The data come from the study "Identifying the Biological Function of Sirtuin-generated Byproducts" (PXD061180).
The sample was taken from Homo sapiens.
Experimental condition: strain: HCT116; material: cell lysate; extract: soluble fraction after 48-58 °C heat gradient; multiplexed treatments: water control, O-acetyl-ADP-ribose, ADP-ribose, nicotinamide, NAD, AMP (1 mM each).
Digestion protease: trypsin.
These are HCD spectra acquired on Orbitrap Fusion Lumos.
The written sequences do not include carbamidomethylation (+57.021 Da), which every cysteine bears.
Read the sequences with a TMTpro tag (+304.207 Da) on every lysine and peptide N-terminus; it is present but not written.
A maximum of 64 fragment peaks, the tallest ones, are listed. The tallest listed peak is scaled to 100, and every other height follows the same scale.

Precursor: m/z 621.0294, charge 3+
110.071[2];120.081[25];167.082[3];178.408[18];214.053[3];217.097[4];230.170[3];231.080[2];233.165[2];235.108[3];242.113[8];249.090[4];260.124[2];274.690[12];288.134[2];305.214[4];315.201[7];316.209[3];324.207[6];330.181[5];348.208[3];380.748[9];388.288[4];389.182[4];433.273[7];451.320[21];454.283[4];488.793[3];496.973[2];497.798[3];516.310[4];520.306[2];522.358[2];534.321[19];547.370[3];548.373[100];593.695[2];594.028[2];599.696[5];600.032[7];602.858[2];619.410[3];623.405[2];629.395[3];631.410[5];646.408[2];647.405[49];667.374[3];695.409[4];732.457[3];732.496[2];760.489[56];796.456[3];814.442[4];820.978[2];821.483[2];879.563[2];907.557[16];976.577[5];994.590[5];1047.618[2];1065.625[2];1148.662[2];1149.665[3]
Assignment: QTLLFSATM(ox)PK, 0.99
PTMs: oxidation on M9 | Chemical formula: C72[13C]14H143N15[15N]4O23S | Backbone bonds with an ion: 10 of 10 | Organism: Homo sapiens | Measured neutral mass: 1860.066 Da | Residues whose order the peaks leave open: none
Annotated peaks: 120.081 is imm(F) | 217.097 is int(FS-H2O) | 231.080 is int(TM(ox)-H2O) | 235.108 is int(FS) | 242.113 is int(SAT-H2O) | 249.090 is int(TM(ox)) | 260.124 is int(SAT) | 274.690 is y(2)++ | 305.214 is whole tag | 316.209 is y(3)-CH4SO++ | 348.208 is y(3)++ | 433.273 is b(1)+ | 451.320 is y(1)+ | 516.310 is b(2)-H2O+ | 534.321 is b(2)+ | 548.373 is y(2)+ | 599.696 is precursor-CH4SO+++ | 600.032 is precursor-CH4SO+++ M+1 | 619.410 is a(3)+ | 629.395 is b(3)-H2O+ | 631.410 is y(3)-CH4SO+ | 647.405 is b(3)+ | 695.409 is y(3)+ | 732.457 is y(4)-CH4SO+ | 732.496 is a(4)+ | 760.489 is b(4)+ | 796.456 is y(4)+ | 879.563 is a(5)+ | 907.557 is b(5)+ | 976.577 is b(6)-H2O+ | 994.590 is b(6)+ | 1047.618 is b(7)-H2O+ | 1065.625 is b(7)+ | 1148.662 is b(8)-H2O+ | 1149.665 is b(8)-H2O+ M+1